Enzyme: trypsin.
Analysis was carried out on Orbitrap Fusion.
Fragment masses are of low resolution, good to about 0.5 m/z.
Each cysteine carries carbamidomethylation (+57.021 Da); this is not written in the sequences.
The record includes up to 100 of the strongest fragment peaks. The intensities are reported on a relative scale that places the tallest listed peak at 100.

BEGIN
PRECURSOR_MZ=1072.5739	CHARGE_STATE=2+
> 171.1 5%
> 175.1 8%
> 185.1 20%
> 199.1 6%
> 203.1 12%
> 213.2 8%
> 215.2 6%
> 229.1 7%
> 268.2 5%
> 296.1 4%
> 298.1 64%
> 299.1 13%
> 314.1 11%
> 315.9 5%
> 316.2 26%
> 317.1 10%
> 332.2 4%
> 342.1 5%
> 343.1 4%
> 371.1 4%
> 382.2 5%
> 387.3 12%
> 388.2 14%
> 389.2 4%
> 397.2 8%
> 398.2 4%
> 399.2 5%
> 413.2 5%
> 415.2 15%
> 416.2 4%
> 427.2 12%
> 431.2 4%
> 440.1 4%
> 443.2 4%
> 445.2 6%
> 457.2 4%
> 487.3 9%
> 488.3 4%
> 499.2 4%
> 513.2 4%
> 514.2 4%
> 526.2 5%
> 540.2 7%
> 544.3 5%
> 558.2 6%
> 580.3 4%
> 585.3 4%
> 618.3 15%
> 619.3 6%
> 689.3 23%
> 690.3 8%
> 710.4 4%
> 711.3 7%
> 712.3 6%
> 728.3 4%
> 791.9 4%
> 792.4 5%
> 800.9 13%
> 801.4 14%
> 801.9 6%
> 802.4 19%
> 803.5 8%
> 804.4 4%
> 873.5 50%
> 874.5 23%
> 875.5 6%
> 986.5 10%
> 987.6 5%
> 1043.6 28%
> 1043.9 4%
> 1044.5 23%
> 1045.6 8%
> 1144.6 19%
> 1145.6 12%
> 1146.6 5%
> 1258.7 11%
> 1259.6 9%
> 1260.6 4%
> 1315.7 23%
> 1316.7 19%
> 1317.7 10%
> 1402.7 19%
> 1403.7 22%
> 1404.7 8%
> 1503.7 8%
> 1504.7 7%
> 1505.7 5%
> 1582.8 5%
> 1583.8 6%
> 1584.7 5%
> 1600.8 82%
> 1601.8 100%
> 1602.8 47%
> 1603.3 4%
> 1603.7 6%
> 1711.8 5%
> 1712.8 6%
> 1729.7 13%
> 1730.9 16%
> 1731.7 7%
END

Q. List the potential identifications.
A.
#1 TTLVEPTSGNTGIALAMVAAAR: high

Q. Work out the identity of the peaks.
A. y17+ iso1 (1601.8), y17+ (1600.8), b3-H2O+ (298.1), y9+ (873.5), y11+ (1043.6), b3+ (316.2), y14+ (1315.7), y9+ iso1 (874.5), y7+ (689.3), b2-H2O+ (185.1), y14+ iso1 (1316.7), y12+ (1144.6), y15+ (1402.7), y8+ (802.4), y18+ iso1 (1730.9), b4+ (415.2), y6+ (618.3), a8+ (801.4), y4+ (388.2), y18+ (1729.7), y17++ (800.9), b2+ (203.1), y12+ iso1 (1145.6), a4+ (387.3), y13+ (1258.7), y3+ (317.1), y10+ (986.5), y5+ (487.3), y13+ iso1 (1259.6), y1+ (175.1), y7+ iso1 (690.3), b4-H2O+ (397.2), y16+ (1503.7), y8+ iso1 (803.5), y2-NH3+ (229.1), y16+ iso1 (1504.7), y17-NH3+ (1583.8), y6+ iso1 (619.3), y18-NH3+ (1712.8), y17-NH3+ iso1 (1584.7), y10+ iso1 (987.6), y17-H2O+ (1582.8), b5+ (544.3), y18-H2O+ (1711.8), b5-H2O+ (526.2), y4+ iso1 (389.2), y4-NH3+ (371.1), y5+ iso1 (488.3), b4+ iso1 (416.2)

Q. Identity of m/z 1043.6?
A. Assignment for m/z 1043.6: y11+, i.e. the last 11 residues (GIALAMVAAAR), charge 1+.

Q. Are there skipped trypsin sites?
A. No.

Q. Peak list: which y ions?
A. y1, y3, y4, y5, y6, y7, y8, y9, y10, y11, y12, y13, y14, y15, y16, y17 and y18.

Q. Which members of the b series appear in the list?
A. b2, b3, b4 and b5.